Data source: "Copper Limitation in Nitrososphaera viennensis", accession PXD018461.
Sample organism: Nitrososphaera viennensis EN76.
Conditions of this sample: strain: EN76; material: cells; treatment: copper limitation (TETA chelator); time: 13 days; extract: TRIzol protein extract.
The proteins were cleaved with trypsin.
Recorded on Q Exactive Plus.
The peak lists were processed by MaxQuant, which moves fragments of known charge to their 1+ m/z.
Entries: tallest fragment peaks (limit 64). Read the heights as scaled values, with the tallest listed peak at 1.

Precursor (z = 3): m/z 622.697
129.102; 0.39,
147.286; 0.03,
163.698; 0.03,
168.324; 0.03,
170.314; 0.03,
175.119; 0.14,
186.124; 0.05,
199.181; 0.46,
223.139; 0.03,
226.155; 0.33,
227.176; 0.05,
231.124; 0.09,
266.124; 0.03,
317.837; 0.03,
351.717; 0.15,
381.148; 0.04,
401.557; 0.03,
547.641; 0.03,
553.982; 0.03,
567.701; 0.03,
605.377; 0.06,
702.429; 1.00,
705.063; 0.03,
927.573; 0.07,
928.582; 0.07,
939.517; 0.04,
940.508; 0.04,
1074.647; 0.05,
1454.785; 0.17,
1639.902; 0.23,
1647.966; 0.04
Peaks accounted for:
y1: 175.119
y5: 605.377
y6: 702.429
y6++: 351.717
y8: 927.573
y9: 1074.647
y12: 1454.785
y14: 1639.902
b2: 227.176
b8: 939.517
a2: 199.181
int(GK): 186.124
int(PK): 226.155
int(HQ): 266.124
int(HQD): 381.148
y8 iso1: 928.582
Likeliest peptide: IIGKHQDFPKPGILFR
Certainty: probable
Alternatives: nothing close
Formula: C89H140N24O20; Calculated monoisotopic mass: 1865.0676 Da; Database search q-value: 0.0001; Measured neutral mass: 1865.069 Da; Order taken from the database: G3-K4, H5-D7, P9-K10, G12-F15